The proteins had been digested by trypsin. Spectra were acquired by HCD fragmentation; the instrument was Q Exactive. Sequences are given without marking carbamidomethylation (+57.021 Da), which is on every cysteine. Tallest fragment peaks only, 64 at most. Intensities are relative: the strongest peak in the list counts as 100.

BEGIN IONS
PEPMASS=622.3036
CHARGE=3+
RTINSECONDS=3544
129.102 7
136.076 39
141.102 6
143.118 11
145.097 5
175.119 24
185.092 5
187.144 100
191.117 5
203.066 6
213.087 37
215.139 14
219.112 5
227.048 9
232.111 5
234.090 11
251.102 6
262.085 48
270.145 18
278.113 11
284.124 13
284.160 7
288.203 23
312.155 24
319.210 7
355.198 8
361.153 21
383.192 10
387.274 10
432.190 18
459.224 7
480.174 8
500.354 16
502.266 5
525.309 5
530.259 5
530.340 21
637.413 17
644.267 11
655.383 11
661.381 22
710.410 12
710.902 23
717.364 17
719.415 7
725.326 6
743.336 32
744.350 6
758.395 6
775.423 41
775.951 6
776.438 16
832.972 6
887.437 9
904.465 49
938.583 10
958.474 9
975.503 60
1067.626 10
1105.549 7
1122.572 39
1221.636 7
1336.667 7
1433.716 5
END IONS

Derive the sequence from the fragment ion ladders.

Precursor m/z 622.3036, charge 3+, neutral mass 1863.889 Da.

From the C-terminus, the y series, with water plus one proton (19.018) as its origin:
y1 175.119: +156.101 = R
y2 288.203: +113.084 = L/I
y 530.340: +242.137 = a gap that fits E + L/I, or K + N (order open)
y 661.381: +131.041 = M
y 775.423: +114.042 = N
y 904.465: +129.042 = E
y 975.503: +71.038 = A
y 1122.572: +147.069 = F
y 1221.636: +99.064 = V
y 1336.667: +115.031 = D
y 1433.716: +97.049 = P
From the final y ion to the whole peptide (MH+): 431.18 = a gap of unknown composition

The b-ion series, read from the N-terminus, with a start of 1.007 (one proton):
b2 262.085: +261.078 = a gap that fits C(+57.02) + T, or M(+15.99) + N (order open)
b3 361.153: +99.068 = V
b4 432.190: +71.037 = A
b6 644.267: +212.077 = a gap that fits D + P (order open)
b7 743.336: +99.069 = V

Result: (261.078 Da)VAPDVFAENM(242.137 Da)LR, incomplete where a mass is shown. L is written for L/I.

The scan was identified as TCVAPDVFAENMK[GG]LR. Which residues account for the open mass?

261.078: TC[Carbamidomethyl], 261.078 by calculation
242.137: K[GG], 242.138 by calculation
Calculated mass 1863.897 Da; observed 1863.889 Da.

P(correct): 99%
Assignments:
ion	m/z
y(1)	175.12
y(2)	288.20
y(3)	530.34
y(4)	661.38
y(5)	775.42
y(6)	904.47
y(7)	975.50
y(8)	1122.57
y(9)	1221.64
y(10)	1336.67
y(11)	1433.72
y(11)^2+	717.36
b(2)	262.09
b(3)	361.15
b(4)	432.19
b(6)	644.27
b(7)	743.34
y(5)-NH3	758.40
y(6)-NH3	887.44
y(7)-NH3	958.47
y(8)-NH3	1105.55
b(7)-H2O	725.33
a(2)	234.09
int. PD-CO	185.09
int. FA-CO	191.12
int. PD	213.09
int. FA	219.11
int. APD	284.12
int. PDV	312.16
int. VAPD	383.19
int. PDVF	459.22
int. PDVFA	530.26